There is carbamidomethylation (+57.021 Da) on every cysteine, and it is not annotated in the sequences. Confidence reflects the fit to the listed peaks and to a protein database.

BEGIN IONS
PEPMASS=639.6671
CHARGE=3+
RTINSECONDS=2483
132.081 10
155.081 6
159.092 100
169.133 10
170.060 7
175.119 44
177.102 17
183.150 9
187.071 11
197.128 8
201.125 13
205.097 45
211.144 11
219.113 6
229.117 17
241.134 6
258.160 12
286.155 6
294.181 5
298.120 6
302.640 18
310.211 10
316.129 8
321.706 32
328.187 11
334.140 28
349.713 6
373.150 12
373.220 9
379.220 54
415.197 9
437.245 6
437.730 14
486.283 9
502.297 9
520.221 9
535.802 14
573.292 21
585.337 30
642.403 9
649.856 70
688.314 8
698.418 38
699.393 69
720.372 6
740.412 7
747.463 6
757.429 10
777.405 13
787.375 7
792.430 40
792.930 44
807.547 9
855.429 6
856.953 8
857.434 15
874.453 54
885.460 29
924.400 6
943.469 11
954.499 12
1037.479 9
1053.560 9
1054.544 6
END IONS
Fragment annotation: 159.09 (immonium W); 175.12 (y1+); 177.10 (a2+); 183.15 (internal LP-CO); 187.07 (internal GE); 201.13 (internal VE-CO); 205.10 (b2+); 211.14 (internal LP); 229.12 (internal VE); 258.16 (internal WV-CO); 286.16 (internal WV); 316.13 (b3-H2O+); 321.71 (y5++); 328.19 (internal VEV); 334.14 (b3+); 373.15 (internal GEW); 373.22 (y3+); 379.22 (y6++); 415.20 (internal EWV); 520.22 (b4+); 535.80 (y9++); 585.34 (y10++); 642.40 (y5+); 649.86 (y11++); 699.39 (y12++); 740.41 (y6-NH3+); 757.43 (y6+); 792.43 (y13++); 792.93 (y13++ isotope); 855.43 (y7-NH3+); 856.95 (y14++); 885.46 (y15++); 954.50 (y8-NH3+); 1053.56 (y9-NH3+)
Best candidate: FGEWVEVVVDDRLPTR (confidence 99%)
PTMs: none | Theoretical neutral mass: 1915.9792 Da | Organism: Echinococcus multilocularis | Neutral mass: 1915.979 Da
Apparently also in the isolation window: GACHGDINVLKPTLLATVPVVLDR [z=4] - 502.30 (y4+); 698.42 (y6+); 924.40 (b9+); 1037.48 (b10+)

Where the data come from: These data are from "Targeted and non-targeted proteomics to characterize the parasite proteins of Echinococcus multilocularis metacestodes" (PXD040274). Taxonomy: Echinococcus multilocularis. Experimental condition: material: metacestode vesicle tissue; method: nanoLC C18, Q Exactive, data-dependent label-free. The protease used was trypsin. The technique used to fragment the peptides was HCD.